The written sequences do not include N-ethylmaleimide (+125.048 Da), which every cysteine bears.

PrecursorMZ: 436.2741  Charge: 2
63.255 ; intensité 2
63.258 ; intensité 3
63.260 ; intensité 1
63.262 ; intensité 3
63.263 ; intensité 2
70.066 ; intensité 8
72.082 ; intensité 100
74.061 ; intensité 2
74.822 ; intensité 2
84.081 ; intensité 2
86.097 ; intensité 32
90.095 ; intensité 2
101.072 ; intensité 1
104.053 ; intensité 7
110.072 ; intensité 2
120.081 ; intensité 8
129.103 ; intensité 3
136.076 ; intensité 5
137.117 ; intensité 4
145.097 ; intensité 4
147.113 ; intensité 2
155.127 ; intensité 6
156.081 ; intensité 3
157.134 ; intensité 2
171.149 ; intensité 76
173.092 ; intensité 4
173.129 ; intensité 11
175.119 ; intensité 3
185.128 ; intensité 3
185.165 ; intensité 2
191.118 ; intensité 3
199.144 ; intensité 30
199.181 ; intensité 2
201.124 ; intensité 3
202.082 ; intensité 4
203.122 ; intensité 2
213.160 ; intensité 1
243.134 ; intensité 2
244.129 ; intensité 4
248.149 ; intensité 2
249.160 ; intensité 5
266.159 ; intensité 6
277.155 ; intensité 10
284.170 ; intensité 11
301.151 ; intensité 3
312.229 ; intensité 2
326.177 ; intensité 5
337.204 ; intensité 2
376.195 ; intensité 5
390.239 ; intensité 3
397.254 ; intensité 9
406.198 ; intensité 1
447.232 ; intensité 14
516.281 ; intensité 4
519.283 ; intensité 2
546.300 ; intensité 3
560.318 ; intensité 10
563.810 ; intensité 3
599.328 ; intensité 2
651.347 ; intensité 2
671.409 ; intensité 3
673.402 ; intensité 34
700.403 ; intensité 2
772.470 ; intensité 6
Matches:
#1 VVLYIEK[+8.0142], probability 99%
Mods: a heavy SILAC label on K7
Monoisotopic mass: 870.5306 Da
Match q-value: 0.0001
Source protein: CG9135 protein (Dmel\CG9135, Q9VMI5)
Taxon: Drosophila melanogaster
Neutral mass: 870.534 Da
What each peak is:
imm(V): 72.082
imm(L/I): 86.097
imm(Y): 136.076
y1-H2O: 137.117
y1: 155.127
a2: 171.149
VL-CO internal: 185.165
b2: 199.144
VL internal: 213.160
IE internal: 243.134
LY-CO internal: 249.160
y2-H2O: 266.159
LY internal: 277.155
y2: 284.170
b3: 312.229
y5²⁺: 337.204
LYI internal: 390.239
y3: 397.254
YIE internal: 406.198
LYIE internal: 519.283
y4: 560.318
y5: 673.402
y6: 772.470

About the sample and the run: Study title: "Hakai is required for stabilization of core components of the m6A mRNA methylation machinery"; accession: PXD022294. The sample comes from Drosophila melanogaster. Protease for the digest: trypsin. Instrument = Q Exactive Plus; fragmentation = HCD.